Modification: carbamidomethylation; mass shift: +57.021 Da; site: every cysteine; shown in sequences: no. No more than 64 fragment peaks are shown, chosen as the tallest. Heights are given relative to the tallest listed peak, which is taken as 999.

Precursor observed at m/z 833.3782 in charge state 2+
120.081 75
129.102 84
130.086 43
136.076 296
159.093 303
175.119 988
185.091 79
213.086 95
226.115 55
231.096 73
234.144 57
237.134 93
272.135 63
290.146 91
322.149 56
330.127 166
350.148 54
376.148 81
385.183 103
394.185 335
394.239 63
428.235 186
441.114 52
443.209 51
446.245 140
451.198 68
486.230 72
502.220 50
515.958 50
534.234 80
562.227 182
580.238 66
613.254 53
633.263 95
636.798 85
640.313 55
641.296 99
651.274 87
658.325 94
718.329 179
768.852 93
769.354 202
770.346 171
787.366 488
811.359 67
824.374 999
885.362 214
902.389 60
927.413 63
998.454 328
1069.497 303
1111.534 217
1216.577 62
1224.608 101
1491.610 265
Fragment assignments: y1 +R = 175.119 | y2 +D = 290.146 | y3 +R = 446.245 | y5 +PD = 658.325 | y6 +E = 787.366 | y6^2 = 394.185 | y7 +D = 902.389 | y10^2 +WAL = 636.798 | y11^2 +Y = 718.329 | y12^2 +T = 768.852 | b2 +ET = 231.096 | b4 +YW = 580.238 | b5 +A = 651.274 | y2-H2O = 272.135 | y3-H2O = 428.235 | y5-H2O = 640.313 | y5-NH3 = 641.296 | y6-H2O = 769.354 | y6-NH3 = 770.346 | y6-H2O^2 = 385.183 | y7-NH3 = 885.362 | y8-NH3 = 998.454 | y9-NH3 = 1069.497 | b2-H2O = 213.086 | b3-H2O = 376.148 | b4-H2O = 562.227 | b5-H2O = 633.263 | p-H2O^2 = 824.374 | YW internal = 350.148 | TYW internal = 451.198 | WALD internal = 486.230 | immonium Y = 136.076 | immonium W = 159.093
Call: ETYWALDEPDRDR
Chance of being right: 0.99
Other candidates: nothing close
Modified residues: none
Chemical formula: C72H104N20O26
Monoisotopic mass: 1664.7431 Da
Bond coverage: 11 of 12
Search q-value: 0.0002
Protein: DNA topoisomerase (ATP-hydrolyzing) (MXAN_2483, Q1D9H0)

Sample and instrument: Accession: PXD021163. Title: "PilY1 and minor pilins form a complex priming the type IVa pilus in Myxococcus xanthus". Sample from Myxococcus xanthus DK 1622. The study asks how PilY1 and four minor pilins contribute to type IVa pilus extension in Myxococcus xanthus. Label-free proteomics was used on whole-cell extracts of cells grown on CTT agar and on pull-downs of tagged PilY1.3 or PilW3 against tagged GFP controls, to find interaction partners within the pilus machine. Sample conditions: strain: DK1622 derivative. Proteins were digested with trypsin. The mass spectrometer was Q Exactive.